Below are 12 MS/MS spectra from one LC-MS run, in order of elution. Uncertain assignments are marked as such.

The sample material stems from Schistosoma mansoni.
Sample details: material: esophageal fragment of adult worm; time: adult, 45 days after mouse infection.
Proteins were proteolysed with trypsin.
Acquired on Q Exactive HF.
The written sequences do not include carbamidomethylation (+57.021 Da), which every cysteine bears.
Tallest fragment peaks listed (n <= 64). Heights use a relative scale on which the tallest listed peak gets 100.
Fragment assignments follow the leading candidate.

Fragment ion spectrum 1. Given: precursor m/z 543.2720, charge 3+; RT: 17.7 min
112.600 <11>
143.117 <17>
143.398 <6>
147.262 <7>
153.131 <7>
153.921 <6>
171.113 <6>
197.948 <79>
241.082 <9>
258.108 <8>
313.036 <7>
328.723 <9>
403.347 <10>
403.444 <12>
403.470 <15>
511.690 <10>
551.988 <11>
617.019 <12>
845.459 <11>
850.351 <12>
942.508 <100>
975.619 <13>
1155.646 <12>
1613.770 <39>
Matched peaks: y7 845.459, y8 942.508, b2 171.113, a2 143.117
Candidate peptides:
* VAEEQEPSKNNQVR [0.60]
* another sequence or form [0.40]

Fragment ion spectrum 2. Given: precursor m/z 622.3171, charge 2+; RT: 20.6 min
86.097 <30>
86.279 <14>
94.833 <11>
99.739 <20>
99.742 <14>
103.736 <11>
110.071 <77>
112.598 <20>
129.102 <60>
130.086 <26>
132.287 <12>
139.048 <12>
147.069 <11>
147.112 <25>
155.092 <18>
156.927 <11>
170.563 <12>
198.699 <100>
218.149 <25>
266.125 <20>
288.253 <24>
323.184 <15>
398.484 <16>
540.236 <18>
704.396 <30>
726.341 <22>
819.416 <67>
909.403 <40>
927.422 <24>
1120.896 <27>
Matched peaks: y1 147.112, y2 218.149, y7 704.396, y8 819.416, b5 540.236, b7 726.341, b9 927.422, y1-H2O 129.102, y1-NH3 130.086, b9-H2O 909.403, immonium L/I 86.097, immonium H 110.071
Candidate peptides:
* ISSHDSVSNVAK [0.99]

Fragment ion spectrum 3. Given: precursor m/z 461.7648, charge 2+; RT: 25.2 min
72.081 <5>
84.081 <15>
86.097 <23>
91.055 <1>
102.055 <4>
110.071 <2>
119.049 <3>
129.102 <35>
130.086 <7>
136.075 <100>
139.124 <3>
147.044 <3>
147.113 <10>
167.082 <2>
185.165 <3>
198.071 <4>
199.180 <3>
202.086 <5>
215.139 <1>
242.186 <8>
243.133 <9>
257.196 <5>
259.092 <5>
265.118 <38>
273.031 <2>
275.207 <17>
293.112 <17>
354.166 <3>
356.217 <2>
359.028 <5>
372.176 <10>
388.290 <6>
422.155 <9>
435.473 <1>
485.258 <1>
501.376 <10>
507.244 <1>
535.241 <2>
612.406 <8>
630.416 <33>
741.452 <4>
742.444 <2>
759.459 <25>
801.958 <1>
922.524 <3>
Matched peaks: y1 147.113, y2 275.207, y3 388.290, y4 501.376, y5 630.416, y6 759.459, b2 293.112, b3 422.155, b4 535.241, y1-H2O 129.102, y1-NH3 130.086, y2-H2O 257.196, y5-H2O 612.406, y6-H2O 741.452, a2 265.118, a4 507.244, precursor 922.524, internal EL-CO 215.139, internal IK 242.186, internal EL 243.133, internal EE 259.092, internal EEL-H2O 354.166, internal ELI 356.217, internal EEL 372.176, internal EELI 485.258, immonium K-NH3 84.081, immonium L/I 86.097, immonium E 102.055, immonium Y 136.075
Candidate peptides:
* YEELIKK [0.50]
* YEELLKK [0.50]
Leucine and isoleucine cannot be told apart here.

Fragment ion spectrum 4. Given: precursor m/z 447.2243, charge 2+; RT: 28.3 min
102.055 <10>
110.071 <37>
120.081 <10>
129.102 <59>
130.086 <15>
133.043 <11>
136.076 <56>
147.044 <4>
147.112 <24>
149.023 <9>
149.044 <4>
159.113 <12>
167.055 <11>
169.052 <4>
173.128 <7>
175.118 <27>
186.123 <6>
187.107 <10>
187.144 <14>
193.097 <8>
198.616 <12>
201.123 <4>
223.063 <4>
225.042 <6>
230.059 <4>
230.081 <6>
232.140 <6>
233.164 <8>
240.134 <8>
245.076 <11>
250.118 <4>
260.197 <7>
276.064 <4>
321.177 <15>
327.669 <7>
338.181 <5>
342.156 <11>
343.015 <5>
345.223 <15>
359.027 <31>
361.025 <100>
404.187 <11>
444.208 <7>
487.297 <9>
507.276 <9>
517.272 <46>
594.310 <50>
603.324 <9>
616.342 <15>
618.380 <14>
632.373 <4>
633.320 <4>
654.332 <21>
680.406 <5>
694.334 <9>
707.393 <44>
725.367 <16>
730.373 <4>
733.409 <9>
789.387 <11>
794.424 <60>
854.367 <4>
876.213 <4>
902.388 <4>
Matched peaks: y1 147.112, y2 260.197, y6 618.380, y7 733.409, b2 276.064, y1-H2O 129.102, y1-NH3 130.086, a1 133.043
Candidate peptides:
* CDGSTLIK [0.90]

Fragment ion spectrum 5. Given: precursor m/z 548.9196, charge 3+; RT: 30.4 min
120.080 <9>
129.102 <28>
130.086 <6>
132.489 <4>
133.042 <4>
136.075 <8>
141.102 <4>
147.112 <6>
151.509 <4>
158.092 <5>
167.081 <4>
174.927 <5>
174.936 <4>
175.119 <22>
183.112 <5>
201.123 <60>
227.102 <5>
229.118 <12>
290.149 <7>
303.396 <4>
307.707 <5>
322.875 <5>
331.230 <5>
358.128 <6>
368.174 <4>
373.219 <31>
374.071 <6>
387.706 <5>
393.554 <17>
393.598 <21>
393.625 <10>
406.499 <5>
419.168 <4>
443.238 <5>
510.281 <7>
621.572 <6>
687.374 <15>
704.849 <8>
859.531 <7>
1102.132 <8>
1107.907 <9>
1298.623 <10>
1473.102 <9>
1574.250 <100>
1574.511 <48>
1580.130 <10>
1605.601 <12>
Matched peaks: y1 175.119, y3 373.219, y4 510.281, b2 229.118, y1-NH3 158.092, a2 201.123, immonium C(cam) 133.042
Candidate peptides:
* DLVEM[+15.9949]CSGVQHPTR [0.90]

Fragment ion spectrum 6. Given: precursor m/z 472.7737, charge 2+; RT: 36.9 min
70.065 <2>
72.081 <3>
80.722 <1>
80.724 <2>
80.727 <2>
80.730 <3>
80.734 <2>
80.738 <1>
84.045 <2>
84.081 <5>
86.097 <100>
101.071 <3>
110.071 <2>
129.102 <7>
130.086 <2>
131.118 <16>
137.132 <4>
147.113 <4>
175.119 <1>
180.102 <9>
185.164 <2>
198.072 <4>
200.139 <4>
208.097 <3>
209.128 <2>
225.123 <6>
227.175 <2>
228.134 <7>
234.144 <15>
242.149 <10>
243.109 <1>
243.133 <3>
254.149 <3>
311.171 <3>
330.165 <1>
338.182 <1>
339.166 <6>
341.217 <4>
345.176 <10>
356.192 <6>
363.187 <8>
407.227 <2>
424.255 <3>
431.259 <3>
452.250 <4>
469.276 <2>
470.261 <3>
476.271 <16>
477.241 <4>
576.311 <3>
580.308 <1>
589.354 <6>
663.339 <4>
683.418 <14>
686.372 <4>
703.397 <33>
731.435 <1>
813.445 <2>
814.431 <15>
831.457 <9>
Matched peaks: y1 147.113, y2 234.144, y3 363.187, y4 476.271, y5 589.354, y6 703.397, y7 831.457, b2 242.149, b3 356.192, b4 469.276, y1-H2O 129.102, y1-NH3 130.086, y3-H2O 345.176, y6-NH3 686.372, y7-H2O 813.445, y7-NH3 814.431, y7-H2O^2 407.227, b2-NH3 225.123, b3-H2O 338.182, b3-NH3 339.166, b4-NH3 452.250, internal NL-CO 200.139, internal LL 227.175, internal NL 228.134, internal QN 243.109, internal LE 243.133, internal LES 330.165, internal NLL 341.217, internal NLLE 470.261, immonium E-H2O 84.045, immonium K-NH3 84.081, immonium L/I 86.097, immonium Q 101.071
Candidate peptides:
* IQNLLESK [0.99]

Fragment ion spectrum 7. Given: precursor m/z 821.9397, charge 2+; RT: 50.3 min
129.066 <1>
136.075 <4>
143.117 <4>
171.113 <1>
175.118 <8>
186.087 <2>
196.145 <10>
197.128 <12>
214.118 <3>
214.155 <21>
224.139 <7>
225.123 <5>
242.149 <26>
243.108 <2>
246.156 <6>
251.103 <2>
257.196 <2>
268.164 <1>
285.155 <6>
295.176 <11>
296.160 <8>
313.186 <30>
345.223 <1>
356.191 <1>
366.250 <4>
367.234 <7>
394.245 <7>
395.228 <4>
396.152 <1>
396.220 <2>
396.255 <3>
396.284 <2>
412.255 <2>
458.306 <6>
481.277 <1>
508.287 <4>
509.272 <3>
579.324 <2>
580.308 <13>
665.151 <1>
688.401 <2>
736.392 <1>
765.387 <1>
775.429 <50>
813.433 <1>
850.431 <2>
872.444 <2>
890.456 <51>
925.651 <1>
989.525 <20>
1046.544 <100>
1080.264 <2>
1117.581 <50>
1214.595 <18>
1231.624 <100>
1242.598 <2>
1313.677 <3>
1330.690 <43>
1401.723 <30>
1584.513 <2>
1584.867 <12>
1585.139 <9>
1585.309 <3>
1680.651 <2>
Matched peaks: y1 175.118, y2 246.156, y3 345.223, y4 458.306, y6 688.401, y7 775.429, y8 890.456, y9 989.525, y10 1046.544, y11 1117.581, y12 1231.624, y13 1330.690, y14 1401.723, b2 242.149, b3 313.186, b4 412.255, y8-H2O 872.444, y12-NH3 1214.595, y13-NH3 1313.677, b2-H2O 224.139, b2-NH3 225.123, b3-H2O 295.176, b3-NH3 296.160, b4-H2O 394.245, b4-NH3 395.228, b5-H2O 508.287, b5-NH3 509.272, b6-H2O 579.324, b6-NH3 580.308, b8-NH3 736.392, a2 214.155, precursor-NH3^2 813.433, internal AG 129.066, internal AV-CO 143.117, internal AV 171.113, internal NA 186.087, internal VN 214.118, internal NAG 243.108, internal AVN 285.155, internal AVNA 356.191
Candidate peptides:
* QLAVNAGVDSTELVAR [0.99]

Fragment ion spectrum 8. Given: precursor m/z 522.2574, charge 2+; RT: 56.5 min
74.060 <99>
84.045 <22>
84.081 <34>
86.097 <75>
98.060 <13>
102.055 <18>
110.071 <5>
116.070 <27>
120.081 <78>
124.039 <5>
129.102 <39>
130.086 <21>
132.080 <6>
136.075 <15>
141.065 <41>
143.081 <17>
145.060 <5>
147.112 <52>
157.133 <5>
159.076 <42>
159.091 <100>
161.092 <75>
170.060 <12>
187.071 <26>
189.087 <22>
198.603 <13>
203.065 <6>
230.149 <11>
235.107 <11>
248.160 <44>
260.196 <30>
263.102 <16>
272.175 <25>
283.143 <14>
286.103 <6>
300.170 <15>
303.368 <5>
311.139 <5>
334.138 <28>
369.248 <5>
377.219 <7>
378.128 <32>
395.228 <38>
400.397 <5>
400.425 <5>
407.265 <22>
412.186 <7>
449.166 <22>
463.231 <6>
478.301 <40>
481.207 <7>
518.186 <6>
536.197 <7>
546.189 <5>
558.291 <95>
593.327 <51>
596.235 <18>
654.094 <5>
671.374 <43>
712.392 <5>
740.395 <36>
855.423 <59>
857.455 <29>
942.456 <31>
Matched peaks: y1 147.112, y2 260.196, y3 407.265, y4 478.301, y5 593.327, y6 740.395, y7 855.423, y8 942.456, b2 189.087, y1-H2O 129.102, y1-NH3 130.086, b3-H2O 286.103, a1 74.060, a2 161.092, internal SD 203.065, internal DF-CO 235.107, internal DF 263.102, internal FDA 334.138, internal DFD 378.128, internal DFDA 449.166, internal FDAF 481.207, immonium K-NH3 84.081, immonium L/I 86.097, immonium F 120.081
Candidate peptides:
* TSDFDAFLK [0.99]
Probable second peptide in the scan: GEWIYFTK, charge 2, m/z 522.26; its peaks: b2 187.071, y2 248.160, y3 395.228, y4 558.291, y5 671.374, y6 857.455

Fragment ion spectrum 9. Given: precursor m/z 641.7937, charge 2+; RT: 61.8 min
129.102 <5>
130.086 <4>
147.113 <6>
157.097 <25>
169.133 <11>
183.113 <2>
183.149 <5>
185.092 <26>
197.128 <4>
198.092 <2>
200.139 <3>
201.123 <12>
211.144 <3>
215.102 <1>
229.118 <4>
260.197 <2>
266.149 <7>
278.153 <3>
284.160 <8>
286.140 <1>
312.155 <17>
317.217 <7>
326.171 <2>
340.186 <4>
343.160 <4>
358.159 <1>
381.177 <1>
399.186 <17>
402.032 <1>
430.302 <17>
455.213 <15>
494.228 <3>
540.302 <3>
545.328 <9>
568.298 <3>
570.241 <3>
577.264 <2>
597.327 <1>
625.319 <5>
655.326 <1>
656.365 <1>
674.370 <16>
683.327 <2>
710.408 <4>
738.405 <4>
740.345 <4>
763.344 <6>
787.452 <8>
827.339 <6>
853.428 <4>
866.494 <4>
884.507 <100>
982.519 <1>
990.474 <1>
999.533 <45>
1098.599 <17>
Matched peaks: y1 147.113, y2 278.153, y4 494.228, y6 827.339, b2 229.118, b3 343.160, y1-H2O 129.102, y1-NH3 130.086, y5-CH4SO 577.264, y6-CH4SO 763.344, y8-CH4SO 990.474, a2 201.123
Candidate peptides:
* DLNIWM[+15.9949]TDMK [0.90]
Probable second peptide in the scan: SPVDPIEDLGLK, charge 2, m/z 641.85; its peaks: b2 185.092, y2 260.197, b3 284.160, y3 317.217, b4 399.186, y4 430.302, y5 545.328, y6 674.370, y7 787.452, y8 884.507, y9 999.533, y10 1098.599

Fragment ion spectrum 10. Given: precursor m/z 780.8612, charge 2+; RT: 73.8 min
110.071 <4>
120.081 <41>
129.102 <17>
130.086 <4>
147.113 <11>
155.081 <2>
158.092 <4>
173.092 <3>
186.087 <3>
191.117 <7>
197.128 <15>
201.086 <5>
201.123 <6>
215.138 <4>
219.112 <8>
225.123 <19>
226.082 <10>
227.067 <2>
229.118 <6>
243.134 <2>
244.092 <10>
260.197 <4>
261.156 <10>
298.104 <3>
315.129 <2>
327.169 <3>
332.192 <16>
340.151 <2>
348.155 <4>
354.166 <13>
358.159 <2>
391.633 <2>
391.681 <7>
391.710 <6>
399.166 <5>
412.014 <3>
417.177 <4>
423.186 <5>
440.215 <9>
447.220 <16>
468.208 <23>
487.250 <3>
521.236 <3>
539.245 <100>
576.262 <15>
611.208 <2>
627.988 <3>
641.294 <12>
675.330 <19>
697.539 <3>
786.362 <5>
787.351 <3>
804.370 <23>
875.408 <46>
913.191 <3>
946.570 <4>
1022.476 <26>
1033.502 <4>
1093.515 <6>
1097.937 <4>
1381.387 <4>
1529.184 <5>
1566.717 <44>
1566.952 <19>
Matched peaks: y1 147.113, y2 261.156, y3 332.192, y4 447.220, y5 576.262, y6 675.330, y7 804.370, y8 875.408, y9 1022.476, y10 1093.515, b2 225.123, b3 354.166, b4 468.208, b5 539.245, y1-H2O 129.102, y1-NH3 130.086, y7-H2O 786.362, y7-NH3 787.351, b5-H2O 521.236, a2 197.128, a4 440.215, internal NA-CO 158.092, internal AE-CO 173.092, internal NA 186.087, internal AF-CO 191.117, internal AE 201.086, internal EV-CO 201.123, internal LE-CO 215.138, internal AF 219.112, internal EN-H2O 226.082, internal EV 229.118, internal LE 243.134, internal EN 244.092, internal ENA 315.129, internal EVE-H2O 340.151, internal FAE 348.155, internal EVE 358.159, immonium F 120.081
Candidate peptides:
* [-17.0265]-QLENAFAEVEDANK [0.99]

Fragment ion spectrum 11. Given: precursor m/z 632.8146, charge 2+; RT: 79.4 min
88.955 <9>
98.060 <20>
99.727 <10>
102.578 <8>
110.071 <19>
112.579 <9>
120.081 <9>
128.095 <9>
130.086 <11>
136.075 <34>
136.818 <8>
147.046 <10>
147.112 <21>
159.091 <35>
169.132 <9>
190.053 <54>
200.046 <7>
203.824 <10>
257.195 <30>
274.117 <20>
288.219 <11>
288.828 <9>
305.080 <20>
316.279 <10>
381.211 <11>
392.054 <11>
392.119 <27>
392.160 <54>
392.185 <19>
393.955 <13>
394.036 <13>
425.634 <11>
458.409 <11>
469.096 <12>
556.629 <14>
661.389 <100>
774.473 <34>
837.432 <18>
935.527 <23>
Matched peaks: y1 147.112, y7 661.389, y8 774.473, b1 190.053, b2 305.080, y1-NH3 130.086, immonium W 159.091
Candidate peptides:
* [+42.0106]-M[+15.9949]DWLGGLSSIK [0.99]

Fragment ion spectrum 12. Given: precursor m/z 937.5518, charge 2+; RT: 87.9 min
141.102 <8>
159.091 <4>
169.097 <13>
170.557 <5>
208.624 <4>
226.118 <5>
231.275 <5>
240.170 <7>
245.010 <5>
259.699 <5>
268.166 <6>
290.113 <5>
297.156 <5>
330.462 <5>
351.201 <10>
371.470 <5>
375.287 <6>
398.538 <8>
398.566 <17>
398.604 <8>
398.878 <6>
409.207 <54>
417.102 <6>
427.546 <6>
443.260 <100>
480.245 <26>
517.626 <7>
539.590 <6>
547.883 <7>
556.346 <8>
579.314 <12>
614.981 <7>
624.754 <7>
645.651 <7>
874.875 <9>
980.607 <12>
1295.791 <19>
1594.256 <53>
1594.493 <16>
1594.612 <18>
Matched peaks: y4 443.260, y5 556.346, y9 980.607, y12 1295.791, b4 409.207, b5 480.245, b6 579.314, internal PA-CO 141.102, internal PA 169.097, internal PQ 226.118, internal PAV 268.166, internal PQA 297.156
Candidate peptides:
* [-17.0265]-QSLPAVTITPITLIPQAK [0.90]